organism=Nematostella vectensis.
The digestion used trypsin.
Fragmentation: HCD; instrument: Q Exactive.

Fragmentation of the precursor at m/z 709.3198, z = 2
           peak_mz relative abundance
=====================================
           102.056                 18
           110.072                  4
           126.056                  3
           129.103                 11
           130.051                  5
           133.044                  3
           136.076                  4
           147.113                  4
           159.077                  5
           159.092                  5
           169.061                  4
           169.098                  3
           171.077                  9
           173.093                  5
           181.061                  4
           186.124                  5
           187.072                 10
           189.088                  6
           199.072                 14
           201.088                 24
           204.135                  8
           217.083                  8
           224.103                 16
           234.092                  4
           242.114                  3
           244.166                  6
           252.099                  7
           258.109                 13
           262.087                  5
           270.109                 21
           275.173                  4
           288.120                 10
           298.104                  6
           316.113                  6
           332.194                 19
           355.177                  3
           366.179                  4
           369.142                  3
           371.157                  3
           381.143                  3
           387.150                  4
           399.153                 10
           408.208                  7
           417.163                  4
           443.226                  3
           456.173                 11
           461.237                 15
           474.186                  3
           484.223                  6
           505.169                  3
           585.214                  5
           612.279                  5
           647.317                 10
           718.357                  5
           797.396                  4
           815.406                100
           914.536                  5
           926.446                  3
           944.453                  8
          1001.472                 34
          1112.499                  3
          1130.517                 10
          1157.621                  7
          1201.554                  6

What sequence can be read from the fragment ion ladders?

Precursor m/z = 709.3198, charge = 2+, neutral mass = 1416.625 Da.

In the y series, reading runs from the C-terminus and begins at water plus a proton (19.018):
y1 147.113: +128.095 = K
y2 204.135: +57.022 = G
y3 275.173: +71.038 = A
y4 332.194: +57.021 = G
y5 461.237: +129.043 = E
y6 647.317: +186.080 = W
y7 718.357: +71.040 = A
y8 815.406: +97.049 = P
y9 944.453: +129.047 = E
y10 1001.472: +57.019 = G
y11 1130.517: +129.045 = E
y12 1201.554: +71.037 = A
Last y -> MH+ (whole peptide): 216.08 = a gap that fits D + T, or E + S (order open)

b ladder from the N-terminus, baseline proton = 1.007:
b2 217.083: +216.076 = a gap that fits D + T, or E + S (order open)
b3 288.120: +71.037 = A
b4 417.163: +129.043 = E
b5 474.186: +57.023 = G

What the steps support is <216.076>AEGEPAWEGAGK; they leave the rest open.

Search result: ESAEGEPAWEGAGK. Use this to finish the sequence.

ES accounts for the 216.076 gap (calc. 216.075).
Calculated mass 1416.616 Da; observed 1416.625 Da.

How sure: secure
Annotated peaks:
a1	102.056
y1-H2O	129.103
y1	147.113
internal SA	159.077
W immonium	159.092
internal EG-H2O	169.061
internal PA	169.098
internal AE-CO	173.093
y2-H2O	186.124
internal EG	187.072
a2	189.088
b2-H2O	199.072
internal AE	201.088
y2	204.135
b2	217.083
internal AEG	258.109
b3-H2O	270.109
y3	275.173
b3	288.120
internal EGE-H2O	298.104
internal EGE	316.113
y4	332.194
internal PAW	355.177
internal AEGE	387.150
b4-H2O	399.153
y8++	408.208
b4	417.163
y5-H2O	443.226
b5-H2O	456.173
y5	461.237
b5	474.186
internal EPAW	484.223
b6-H2O	585.214
internal PAWEGA	612.279
y6	647.317
y7	718.357
y8-H2O	797.396
y8	815.406
y9-H2O	926.446
y9	944.453
y10	1001.472
y11-H2O	1112.499
y11	1130.517
y12	1201.554